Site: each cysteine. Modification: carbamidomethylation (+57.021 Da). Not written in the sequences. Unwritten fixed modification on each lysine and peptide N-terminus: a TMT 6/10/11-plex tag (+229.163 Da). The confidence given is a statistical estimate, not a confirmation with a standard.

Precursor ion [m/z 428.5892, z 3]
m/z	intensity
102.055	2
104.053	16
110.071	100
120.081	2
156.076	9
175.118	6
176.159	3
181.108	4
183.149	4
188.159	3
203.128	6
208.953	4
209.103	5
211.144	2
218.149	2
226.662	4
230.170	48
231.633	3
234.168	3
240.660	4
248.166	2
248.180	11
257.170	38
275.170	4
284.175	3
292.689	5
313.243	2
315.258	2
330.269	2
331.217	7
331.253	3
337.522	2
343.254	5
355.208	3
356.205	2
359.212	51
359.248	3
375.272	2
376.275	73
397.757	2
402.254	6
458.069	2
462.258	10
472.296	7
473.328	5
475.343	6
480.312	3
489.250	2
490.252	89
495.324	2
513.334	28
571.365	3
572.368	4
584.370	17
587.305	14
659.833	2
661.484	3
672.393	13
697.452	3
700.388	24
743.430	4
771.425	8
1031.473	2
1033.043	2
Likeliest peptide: EMPLAHK
Assignment confidence: firm, 99%
Modified residues: only the fixed ones | Chemical formula: C52[13C]8H100N12[15N]2O14S | Calculated monoisotopic mass: 1282.7473 Da | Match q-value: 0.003 | Protein: Serpin H1 (Serpinh1, P19324) | Species: Mus musculus | Observed mass: 1282.746 Da | Cleavage: one end was not made by the enzyme | Stretches of unproven order: none
Peak labels: 376.28 = y1, 513.33 = y2, 257.17 = y2^2, 584.37 = y3, 292.69 = y3^2, 697.45 = y4, 397.76 = y5^2, 359.21 = b1, 490.25 = b2, 587.31 = b3, 700.39 = b4, 771.43 = b5, 359.25 = y1-17, 495.32 = y2-18, 284.18 = y3-17^2, 331.22 = a1, 462.26 = a2, 672.39 = a4, 743.43 = a5, 181.11 = internal-AH-28, 183.15 = internal-PL-28, 209.10 = internal-AH, 211.14 = internal-PL, 102.06 = Imm-E, 104.05 = Imm-M, 110.07 = Imm-H, 230.17 = cleaved tag

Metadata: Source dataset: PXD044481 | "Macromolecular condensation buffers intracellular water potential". organism=Mus musculus. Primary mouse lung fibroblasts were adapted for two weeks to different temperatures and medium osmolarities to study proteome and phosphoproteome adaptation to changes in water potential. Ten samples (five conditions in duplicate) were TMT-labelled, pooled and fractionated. Conditions of this sample: material: primary lung fibroblasts; tmt channels: control, hypoosmotic, hyperosmotic, low temperature, high temperature (duplicates) mixed in one run. The proteins had been digested by trypsin. Tandem mass spectra were obtained on Q Exactive by means of HCD fragmentation.